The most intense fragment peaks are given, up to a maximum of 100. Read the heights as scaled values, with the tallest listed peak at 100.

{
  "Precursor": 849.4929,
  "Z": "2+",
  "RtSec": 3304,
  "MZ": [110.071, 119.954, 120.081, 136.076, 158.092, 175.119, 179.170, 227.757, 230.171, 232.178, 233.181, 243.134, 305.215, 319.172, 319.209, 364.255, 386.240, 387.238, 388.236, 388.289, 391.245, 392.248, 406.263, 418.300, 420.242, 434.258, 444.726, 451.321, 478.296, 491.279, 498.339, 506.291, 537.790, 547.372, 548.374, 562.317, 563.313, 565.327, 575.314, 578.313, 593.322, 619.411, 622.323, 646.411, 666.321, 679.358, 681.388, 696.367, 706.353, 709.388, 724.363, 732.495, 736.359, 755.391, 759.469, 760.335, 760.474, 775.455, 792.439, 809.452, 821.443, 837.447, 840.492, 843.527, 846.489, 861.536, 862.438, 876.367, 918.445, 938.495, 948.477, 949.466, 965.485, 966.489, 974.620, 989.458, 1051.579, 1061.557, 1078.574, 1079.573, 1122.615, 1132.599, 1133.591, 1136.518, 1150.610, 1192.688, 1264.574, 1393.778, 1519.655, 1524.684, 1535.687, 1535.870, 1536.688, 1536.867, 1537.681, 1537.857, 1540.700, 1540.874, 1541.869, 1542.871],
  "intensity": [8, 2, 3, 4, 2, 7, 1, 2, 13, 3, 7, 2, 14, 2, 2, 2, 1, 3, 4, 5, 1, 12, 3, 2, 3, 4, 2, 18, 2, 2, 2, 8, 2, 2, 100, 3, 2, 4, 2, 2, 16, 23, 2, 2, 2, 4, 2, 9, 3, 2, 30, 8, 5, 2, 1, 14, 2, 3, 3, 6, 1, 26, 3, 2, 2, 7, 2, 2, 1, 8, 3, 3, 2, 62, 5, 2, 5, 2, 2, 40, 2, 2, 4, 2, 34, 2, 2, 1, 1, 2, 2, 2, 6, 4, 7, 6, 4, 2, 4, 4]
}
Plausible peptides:
1. (tmtpro)-SNSMLELAPK(tmtpro), secure
Modified residues: a TMTpro tag on the N-terminus and a TMTpro tag on K10
Calculated mass: 1696.9679 Da
Intensity explained: 70%
Backbone bonds with an ion: 9 of 9
Protein match: Cingulin (CGN, Q9P2M7)
Location: 153-162
Organism: Homo sapiens
Observed mass: 1696.971 Da
Order not shown by the fragments: none
Annotation: {"LE internal": 243.134, "whole tag": 305.215, "a1": 364.255, "b1": 392.248, "y1": 451.321, "a2": 478.296, "b2": 506.291, "y2": 548.374, "a3": 565.327, "b3-H2O": 575.314, "b3": 593.322, "y3": 619.411, "a4": 696.367, "b4-H2O": 706.353, "b4": 724.363, "y4": 732.495, "a5": 809.452, "b5": 837.447, "precursor-H2O 2+": 840.492, "y5-H2O": 843.527, "y5": 861.536, "a6": 938.495, "b6-H2O": 948.477, "b6-NH3": 949.466, "b6": 966.489, "y6": 974.620, "a7": 1051.579, "b7-H2O": 1061.557, "b7": 1079.573, "a8": 1122.615, "b8-H2O": 1132.599, "b8-NH3": 1133.591, "b8": 1150.610, "y8": 1192.688}

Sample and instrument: The analysed material came from Homo sapiens. Recorded for this sample: material: cells. The digesting enzyme was trypsin. The data were collected using HCD fragmentation.